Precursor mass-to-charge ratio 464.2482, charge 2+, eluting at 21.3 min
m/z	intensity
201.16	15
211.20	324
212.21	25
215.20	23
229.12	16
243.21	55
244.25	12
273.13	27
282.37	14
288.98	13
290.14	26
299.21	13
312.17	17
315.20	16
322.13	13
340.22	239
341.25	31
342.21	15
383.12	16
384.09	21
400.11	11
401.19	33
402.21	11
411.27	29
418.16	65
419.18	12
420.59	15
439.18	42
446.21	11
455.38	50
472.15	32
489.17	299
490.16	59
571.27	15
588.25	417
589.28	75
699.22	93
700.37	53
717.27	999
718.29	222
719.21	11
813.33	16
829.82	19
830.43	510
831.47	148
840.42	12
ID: PLEVAQDR
Probability: 99%
Mods: none | Chemical formula: C39H66N12O14 | Theoretical neutral mass: 926.4821 Da | Mass error: -0.3 ppm | Intensity explained: 89% | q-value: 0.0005 | Taxon: Bacillus subtilis
Assigned peaks: b2 at 211.20 | y2-NH3 at 273.13 | y2 at 290.14 | b3 at 340.22 | y3-NH3 at 401.19 | y3-NH3 13C at 402.21 | a4 at 411.27 | y3 at 418.16 | y3 13C at 419.18 | b4 at 439.18 | precursor-H2O++ at 455.38 | y4-NH3 at 472.15 | y4 at 489.17 | y4 13C at 490.16 | y5 at 588.25 | y5 13C at 589.28 | y6-H2O at 699.22 | y6 at 717.27 | y6 13C at 718.29 | y7 at 830.43 | y7 13C at 831.47

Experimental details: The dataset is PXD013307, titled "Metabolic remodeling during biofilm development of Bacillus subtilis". Sample: Bacillus subtilis subsp. subtilis NCIB 3610 = ATCC 6051 = DSM 10. Sample details: strain: NCIB 3610; material: pellicle biofilm cells; time: 32 h. The proteins had been digested by trypsin. Ions fragmented via HCD. Fragment masses are of low resolution, good to about 0.5 m/z.